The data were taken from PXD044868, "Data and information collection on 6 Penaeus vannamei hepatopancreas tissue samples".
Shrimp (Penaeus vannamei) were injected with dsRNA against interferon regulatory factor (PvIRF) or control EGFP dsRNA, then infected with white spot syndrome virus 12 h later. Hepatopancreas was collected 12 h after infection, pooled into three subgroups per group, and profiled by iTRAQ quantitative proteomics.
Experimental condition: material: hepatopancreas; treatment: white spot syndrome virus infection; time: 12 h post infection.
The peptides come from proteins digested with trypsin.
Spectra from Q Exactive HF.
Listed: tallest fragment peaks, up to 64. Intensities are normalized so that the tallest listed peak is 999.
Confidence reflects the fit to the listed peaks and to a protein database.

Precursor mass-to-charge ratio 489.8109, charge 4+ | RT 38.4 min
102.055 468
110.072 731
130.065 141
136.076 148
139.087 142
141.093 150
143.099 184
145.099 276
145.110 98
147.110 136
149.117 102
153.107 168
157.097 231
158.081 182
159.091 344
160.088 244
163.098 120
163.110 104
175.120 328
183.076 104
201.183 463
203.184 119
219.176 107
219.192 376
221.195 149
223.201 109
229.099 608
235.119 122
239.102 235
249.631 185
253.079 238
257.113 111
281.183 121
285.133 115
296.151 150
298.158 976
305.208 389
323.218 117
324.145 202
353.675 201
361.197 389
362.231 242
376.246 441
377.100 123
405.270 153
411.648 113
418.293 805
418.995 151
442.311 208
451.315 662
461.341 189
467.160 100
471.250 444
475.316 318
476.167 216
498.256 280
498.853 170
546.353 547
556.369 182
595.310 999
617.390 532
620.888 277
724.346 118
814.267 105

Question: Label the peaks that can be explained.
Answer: 451.315: y1 | 442.311: y2++ | 498.853: y3++ | 556.369: y4++ | 620.888: y5++ | 362.231: b1 | 475.316: b2 | 546.353: b3 | 617.390: b4 | 102.055: E immonium

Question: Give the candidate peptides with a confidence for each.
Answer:
1. [iTRAQ8plex]-GLAAVEDLK[iTRAQ8plex]K[iTRAQ8plex] (prob. 99%)